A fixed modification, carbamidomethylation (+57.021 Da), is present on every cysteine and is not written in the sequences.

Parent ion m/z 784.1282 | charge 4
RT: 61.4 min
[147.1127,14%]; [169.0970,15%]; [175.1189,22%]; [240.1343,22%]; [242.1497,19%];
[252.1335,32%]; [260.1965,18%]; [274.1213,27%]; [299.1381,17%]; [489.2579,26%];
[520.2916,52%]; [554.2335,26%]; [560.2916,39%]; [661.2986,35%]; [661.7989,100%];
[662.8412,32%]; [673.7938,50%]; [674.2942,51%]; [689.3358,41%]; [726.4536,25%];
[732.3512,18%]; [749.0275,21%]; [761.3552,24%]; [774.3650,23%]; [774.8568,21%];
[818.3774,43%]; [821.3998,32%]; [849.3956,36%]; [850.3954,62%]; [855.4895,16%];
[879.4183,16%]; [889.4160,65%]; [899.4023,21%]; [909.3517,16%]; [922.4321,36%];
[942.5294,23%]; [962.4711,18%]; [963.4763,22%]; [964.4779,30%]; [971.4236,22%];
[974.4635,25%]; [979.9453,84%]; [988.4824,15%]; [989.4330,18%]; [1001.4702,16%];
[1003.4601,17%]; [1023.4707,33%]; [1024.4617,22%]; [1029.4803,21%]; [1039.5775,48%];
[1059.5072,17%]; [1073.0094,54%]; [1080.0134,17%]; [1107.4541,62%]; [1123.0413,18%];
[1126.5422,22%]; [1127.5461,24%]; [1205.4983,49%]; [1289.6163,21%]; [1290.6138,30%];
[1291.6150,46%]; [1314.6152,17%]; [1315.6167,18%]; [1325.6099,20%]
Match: IQNKPYTETVDSDGRPDEVVAEEAWQR via the M+1 peak, 90%
PTMs: none | Cleavages seen: 15 of 26 | From protein: Ubiquitin carboxyl-terminal hydrolase 19 (USP19, O94966) | Residues: 607-633 | Neutral mass: 3132.484 Da (M+1 peak) | Order not fixed by the main ion series: I1-Q2, N3-E8, S12-D13, R15-E18, W25-Q26
Peak assignments:
[147.1127,14%] = none; [169.0970,15%] = none; [175.1189,22%] = y1; [240.1343,22%] = none; [242.1497,19%] = b2;
[252.1335,32%] = none; [260.1965,18%] = none; [274.1213,27%] = none; [299.1381,17%] = none; [489.2579,26%] = y3;
[520.2916,52%] = none; [554.2335,26%] = none; [560.2916,39%] = y4; [661.2986,35%] = none; [661.7989,100%] = none;
[662.8412,32%] = none; [673.7938,50%] = none; [674.2942,51%] = none; [689.3358,41%] = y5; [726.4536,25%] = none;
[732.3512,18%] = none; [749.0275,21%] = none; [761.3552,24%] = none; [774.3650,23%] = none; [774.8568,21%] = b14²⁺;
[818.3774,43%] = y6; [821.3998,32%] = y14²⁺; [849.3956,36%] = none; [850.3954,62%] = none; [855.4895,16%] = none;
[879.4183,16%] = none; [889.4160,65%] = y7; [899.4023,21%] = none; [909.3517,16%] = none; [922.4321,36%] = y16²⁺;
[942.5294,23%] = none; [962.4711,18%] = none; [963.4763,22%] = none; [964.4779,30%] = none; [971.4236,22%] = y17-NH3²⁺;
[974.4635,25%] = none; [979.9453,84%] = y17²⁺; [988.4824,15%] = y8; [989.4330,18%] = none; [1001.4702,16%] = none;
[1003.4601,17%] = none; [1023.4707,33%] = b18²⁺; [1024.4617,22%] = none; [1029.4803,21%] = y18²⁺; [1039.5775,48%] = none;
[1059.5072,17%] = none; [1073.0094,54%] = b19²⁺; [1080.0134,17%] = y19²⁺; [1107.4541,62%] = none; [1123.0413,18%] = none;
[1126.5422,22%] = none; [1127.5461,24%] = none; [1205.4983,49%] = none; [1289.6163,21%] = none; [1290.6138,30%] = none;
[1291.6150,46%] = none; [1314.6152,17%] = none; [1315.6167,18%] = none; [1325.6099,20%] = none

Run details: Species: Homo sapiens. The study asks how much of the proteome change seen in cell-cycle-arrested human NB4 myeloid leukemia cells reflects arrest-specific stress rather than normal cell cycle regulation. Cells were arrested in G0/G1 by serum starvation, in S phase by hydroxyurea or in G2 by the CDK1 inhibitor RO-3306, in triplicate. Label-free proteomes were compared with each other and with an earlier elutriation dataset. The sample: strain: NB4; material: cells; medium: RPMI-1640; method: label-free nanoLC-MS/MS, Q Exactive, Top10 HCD. Protease for the digest: trypsin. Acquired with HCD fragmentation.